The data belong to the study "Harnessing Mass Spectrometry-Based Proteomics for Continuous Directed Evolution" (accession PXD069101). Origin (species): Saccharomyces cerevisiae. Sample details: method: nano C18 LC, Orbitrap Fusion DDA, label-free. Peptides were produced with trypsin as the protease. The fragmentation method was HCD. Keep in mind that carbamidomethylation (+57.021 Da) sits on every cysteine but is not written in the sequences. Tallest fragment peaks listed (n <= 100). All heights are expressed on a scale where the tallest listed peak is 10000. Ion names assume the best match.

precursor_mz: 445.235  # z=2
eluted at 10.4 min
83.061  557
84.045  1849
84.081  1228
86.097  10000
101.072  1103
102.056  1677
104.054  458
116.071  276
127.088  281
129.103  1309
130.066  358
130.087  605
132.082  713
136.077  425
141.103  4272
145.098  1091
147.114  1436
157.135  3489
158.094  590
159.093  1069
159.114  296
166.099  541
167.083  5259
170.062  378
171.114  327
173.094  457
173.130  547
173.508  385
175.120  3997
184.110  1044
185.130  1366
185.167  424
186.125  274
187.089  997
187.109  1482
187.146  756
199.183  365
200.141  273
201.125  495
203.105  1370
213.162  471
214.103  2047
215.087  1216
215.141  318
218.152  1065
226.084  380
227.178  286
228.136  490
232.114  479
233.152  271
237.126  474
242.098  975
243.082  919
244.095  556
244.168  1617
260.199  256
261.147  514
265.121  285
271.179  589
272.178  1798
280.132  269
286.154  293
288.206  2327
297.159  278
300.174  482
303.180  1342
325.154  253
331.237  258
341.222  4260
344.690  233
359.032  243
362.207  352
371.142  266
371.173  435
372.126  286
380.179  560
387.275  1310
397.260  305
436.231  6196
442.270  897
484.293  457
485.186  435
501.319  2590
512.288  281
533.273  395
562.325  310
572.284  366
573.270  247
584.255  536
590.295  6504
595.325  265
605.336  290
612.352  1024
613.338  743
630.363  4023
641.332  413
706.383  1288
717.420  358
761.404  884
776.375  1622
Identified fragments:
mz,ion
175.120,y1 +R
288.206,y2 +L
387.275,y3 +V
501.319,y4 +N
630.363,y5 +E
761.404,y6 +M
158.094,y1-NH3
271.179,y2-NH3
484.293,y4-NH3
612.352,y5-H2O
613.338,y5-NH3
242.098,b2-H2O
243.082,b2-NH3
371.142,b3-H2O
372.126,b3-NH3
485.186,b4-H2O
584.255,b5-H2O
101.072,a1
232.114,a2
436.231,parent-H2O^2+
84.045,Imm-E-H2O
86.097,Imm-L/I
102.056,Imm-E
104.054,Imm-M
Shortlist:
- QMENVLR - 99%
PTMs: none; Intensity explained: 39%; Cleavages seen: 6 of 6; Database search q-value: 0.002; Protein match: Eukaryotic translation initiation factor 2 subunit beta (SUI3, P09064); Measured neutral mass: 888.455 Da; Order not fixed by the main ion series: none
Likely also present: ALTYTPPK, charge 2, m/z 445.76; its peaks: y1 147.114, b2 185.130, y2 244.168, y3 341.222, y4 442.270, y5 605.336, y6 706.383